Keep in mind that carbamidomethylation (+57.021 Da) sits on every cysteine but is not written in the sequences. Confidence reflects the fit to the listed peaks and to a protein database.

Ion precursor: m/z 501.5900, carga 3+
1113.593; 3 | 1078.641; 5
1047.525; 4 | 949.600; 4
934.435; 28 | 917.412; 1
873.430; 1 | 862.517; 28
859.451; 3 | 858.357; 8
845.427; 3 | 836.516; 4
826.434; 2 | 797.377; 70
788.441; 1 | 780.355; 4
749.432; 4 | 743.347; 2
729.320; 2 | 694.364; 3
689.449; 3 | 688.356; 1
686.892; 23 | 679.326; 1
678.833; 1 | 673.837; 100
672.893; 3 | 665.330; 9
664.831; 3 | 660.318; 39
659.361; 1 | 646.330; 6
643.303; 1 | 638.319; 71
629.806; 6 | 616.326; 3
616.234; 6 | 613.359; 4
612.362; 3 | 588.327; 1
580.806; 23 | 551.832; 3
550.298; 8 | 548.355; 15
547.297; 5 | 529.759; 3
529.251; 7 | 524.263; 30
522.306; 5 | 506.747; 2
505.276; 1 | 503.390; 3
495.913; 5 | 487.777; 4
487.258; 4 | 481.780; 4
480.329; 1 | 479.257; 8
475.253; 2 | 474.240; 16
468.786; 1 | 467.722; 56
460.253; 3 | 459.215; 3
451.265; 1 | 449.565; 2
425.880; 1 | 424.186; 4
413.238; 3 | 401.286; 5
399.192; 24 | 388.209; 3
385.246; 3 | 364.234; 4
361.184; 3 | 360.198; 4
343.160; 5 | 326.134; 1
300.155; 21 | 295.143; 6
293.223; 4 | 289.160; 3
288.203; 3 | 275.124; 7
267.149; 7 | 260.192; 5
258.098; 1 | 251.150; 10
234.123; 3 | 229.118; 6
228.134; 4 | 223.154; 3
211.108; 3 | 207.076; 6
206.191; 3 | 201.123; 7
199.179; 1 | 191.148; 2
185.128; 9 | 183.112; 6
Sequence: (+43.01)-LADIIHHWNANR
Assignment confidence: very high, 99%
Alternative assignments: none
Mass error: -3.8 ppm
Protein: Afadin (AFDN, P55196)
Protein positions: 13-24
Precursor neutral mass: 1501.748 Da
Order not fixed by the main ion series: none
Fragment assignments:
int. DI-CO 201.123
int. IH-CO 223.154
b2 228.134
int. DI 229.118
int. IH 251.150
int. HH 275.124
y2 289.160
int. ADI 300.155
b3 343.160
y3 360.198
int. IIH 364.234
int. IHH 388.209
y6²⁺ 399.192
int. ADII 413.238
y10³⁺ 425.880
y7²⁺ 467.722
y4 474.240
int. DIIH 479.257
parent-NH3³⁺ 495.913
y8²⁺ 524.263
y9²⁺ 580.806
y10-NH3²⁺ 629.806
y10²⁺ 638.319
y5 660.318
b11²⁺ 664.831
y11-NH3²⁺ 665.330
y11²⁺ 673.837
y6-NH3 780.355
y6 797.377
y7-NH3 917.412
y7 934.435
y8 1047.525

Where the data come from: Material from Homo sapiens was analysed. Sample details: strain: BT-474; material: cultured breast cancer cells; extract: full proteome, hydrophilic strong anion exchange fractionation; fraction: 24. Proteolytic enzyme: trypsin. The peptide ions were fragmented by HCD.